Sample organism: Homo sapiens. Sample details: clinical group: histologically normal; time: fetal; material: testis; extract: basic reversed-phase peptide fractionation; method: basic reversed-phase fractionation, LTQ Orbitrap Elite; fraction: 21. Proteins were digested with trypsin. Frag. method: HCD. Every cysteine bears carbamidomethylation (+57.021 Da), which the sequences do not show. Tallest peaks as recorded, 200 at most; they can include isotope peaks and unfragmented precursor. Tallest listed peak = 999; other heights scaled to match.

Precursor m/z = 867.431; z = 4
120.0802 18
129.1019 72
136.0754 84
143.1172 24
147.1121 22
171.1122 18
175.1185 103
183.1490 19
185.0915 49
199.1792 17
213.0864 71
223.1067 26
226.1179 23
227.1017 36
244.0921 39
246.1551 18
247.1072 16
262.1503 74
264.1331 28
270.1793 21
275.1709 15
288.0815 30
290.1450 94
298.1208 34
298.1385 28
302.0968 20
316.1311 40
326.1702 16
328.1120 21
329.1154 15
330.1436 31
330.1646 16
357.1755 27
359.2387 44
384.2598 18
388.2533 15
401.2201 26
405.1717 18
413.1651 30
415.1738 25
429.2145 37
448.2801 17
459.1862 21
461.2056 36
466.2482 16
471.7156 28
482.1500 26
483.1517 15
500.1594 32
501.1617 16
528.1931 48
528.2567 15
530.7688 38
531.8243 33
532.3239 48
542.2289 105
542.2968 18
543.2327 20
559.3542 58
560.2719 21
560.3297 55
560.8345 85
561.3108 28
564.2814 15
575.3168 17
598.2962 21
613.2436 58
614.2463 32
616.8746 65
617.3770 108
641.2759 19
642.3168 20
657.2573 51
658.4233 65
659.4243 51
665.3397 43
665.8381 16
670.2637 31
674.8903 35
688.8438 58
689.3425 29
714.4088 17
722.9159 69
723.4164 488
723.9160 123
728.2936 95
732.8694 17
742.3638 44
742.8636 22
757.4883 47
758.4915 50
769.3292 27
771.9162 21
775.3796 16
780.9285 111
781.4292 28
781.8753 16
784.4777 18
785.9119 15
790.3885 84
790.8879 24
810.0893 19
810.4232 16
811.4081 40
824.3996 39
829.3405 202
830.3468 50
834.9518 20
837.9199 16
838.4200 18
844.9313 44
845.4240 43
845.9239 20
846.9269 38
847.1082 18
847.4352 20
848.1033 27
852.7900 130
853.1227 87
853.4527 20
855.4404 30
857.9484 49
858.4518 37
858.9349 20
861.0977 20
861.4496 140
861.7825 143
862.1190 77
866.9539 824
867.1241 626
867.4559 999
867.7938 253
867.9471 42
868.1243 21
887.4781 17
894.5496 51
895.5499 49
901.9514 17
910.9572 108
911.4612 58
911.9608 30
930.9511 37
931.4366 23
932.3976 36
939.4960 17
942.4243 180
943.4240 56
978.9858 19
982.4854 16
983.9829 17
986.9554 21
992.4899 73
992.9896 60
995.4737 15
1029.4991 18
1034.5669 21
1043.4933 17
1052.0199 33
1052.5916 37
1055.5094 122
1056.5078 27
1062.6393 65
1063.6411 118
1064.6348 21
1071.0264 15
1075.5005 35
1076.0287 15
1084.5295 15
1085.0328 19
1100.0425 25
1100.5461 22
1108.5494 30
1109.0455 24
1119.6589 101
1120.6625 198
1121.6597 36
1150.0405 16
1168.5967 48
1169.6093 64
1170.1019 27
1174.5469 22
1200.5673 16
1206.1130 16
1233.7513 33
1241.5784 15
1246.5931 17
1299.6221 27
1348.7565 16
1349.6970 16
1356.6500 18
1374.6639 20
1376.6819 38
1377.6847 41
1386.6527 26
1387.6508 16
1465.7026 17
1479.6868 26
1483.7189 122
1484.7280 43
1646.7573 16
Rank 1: YSPLHNVKLPEADDIQYPSMLLLTADHDDR [high]
Modifications: none; Calculated mass: 3465.6875 Da; From protein: Prolyl endopeptidase (PREP, P48147); Measured neutral mass: 3465.695 Da
Fragment assignments: y1 +R = 175.1185, y2 +D = 290.1450, y3 +D = 405.1717, y4 +H = 542.2289, y5 +D = 657.2573, y6 +A = 728.2936, y7 +T = 829.3405, y7^2 = 415.1738, y8 +L = 942.4243, y8^2 = 471.7156, y9 +L = 1055.5094, y9^2 = 528.2567, y10 +L = 1168.5967, y11 +M = 1299.6221, y12 +S = 1386.6527, y13 +P = 1483.7189, y13^2 = 742.3638, b5 = 598.2962, b7 +NV = 811.4081, b8 +K = 939.4960, b9 +L = 1052.5916, b10^2 +P = 575.3168, b13^2 +EAD = 732.8694, b14^2 +D = 790.3885, b15^2 +I = 846.9269, b16^2 +Q = 910.9572, b17^2 +Y = 992.4899, b19^2 +PS = 1084.5295, y13-H2O = 1465.7026, b3-H2O = 330.1436, b9-H2O = 1034.5669, b14-NH3^2 = 781.8753, b15-H2O^2 = 837.9199, b15-NH3^2 = 838.4200, b16-H2O^2 = 901.9514, b17-NH3^2 = 983.9829, b19-NH3^2 = 1076.0287, a2 = 223.1067, internal PSM-H2O = 298.1208, internal PEA = 298.1385, internal ADD = 302.0968, internal PSM = 316.1311, internal DIQ = 357.1755, internal PEAD = 413.1651, internal PSML = 429.2145, internal PEADD = 528.1931, internal PSMLL = 542.2968, internal PLHNV = 561.3108, internal PEADDI = 641.2759, imm. Y = 136.0754, y4 isotope = 543.2327, y13^2 isotope = 742.8636, b14^2 isotope = 790.8879, y7 isotope = 830.3468, b15^2 isotope = 847.4352, b16^2 isotope = 911.4612, b16^2 2nd isotope = 911.9608, y8 isotope = 943.4240, b17^2 isotope = 992.9896, y9 isotope = 1056.5078, b19^2 isotope = 1085.0328, y10 isotope = 1169.6093, y12 isotope = 1387.6508, y13 isotope = 1484.7280
Likely also present: GLVLGIYSKEKEDDVPQFTSAGENFDKLLAGK [z=4] - y1 = 147.1121, b2 = 171.1122, b3 = 270.1793, y3 = 275.1709, y4 = 388.2533, y13 = 1349.6970